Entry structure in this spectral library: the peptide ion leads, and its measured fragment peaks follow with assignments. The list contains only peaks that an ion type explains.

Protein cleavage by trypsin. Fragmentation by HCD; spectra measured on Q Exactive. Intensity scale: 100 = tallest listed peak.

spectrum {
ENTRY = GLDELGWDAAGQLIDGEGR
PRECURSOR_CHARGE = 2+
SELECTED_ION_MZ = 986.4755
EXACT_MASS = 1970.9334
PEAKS
1) 187.071 : 6 [internal-DA]
2) 201.126 : 6 [internal-LD-28]
3) 229.119 : 7 [internal-LD]
4) 232.140 : 28 [y2]
5) 242.149 : 4 [internal-QL]
6) 245.077 : 29 [internal-DE]
7) 286.140 : 35 [b3]
8) 300.157 : 5 [internal-ELG]
9) 302.099 : 4 [internal-DGE]
10) 358.163 : 6 [internal-LDE]
11) 387.186 : 7 [a4]
12) 415.184 : 19 [b4]
13) 418.206 : 100 [y4]
14) 516.213 : 4 [y5-17]
15) 533.235 : 27 [y5]
16) 646.314 : 9 [y6]
17) 759.398 : 9 [y7]
18) 944.479 : 47 [y9]
19) 1015.521 : 27 [y10]
20) 1086.556 : 53 [y11]
21) 1201.578 : 44 [y12]
22) 1387.668 : 21 [y13]
23) 1426.654 : 6 [y14-18]
24) 1444.684 : 48 [y14]
25) 1557.790 : 8 [y15]
}
Certainty: very high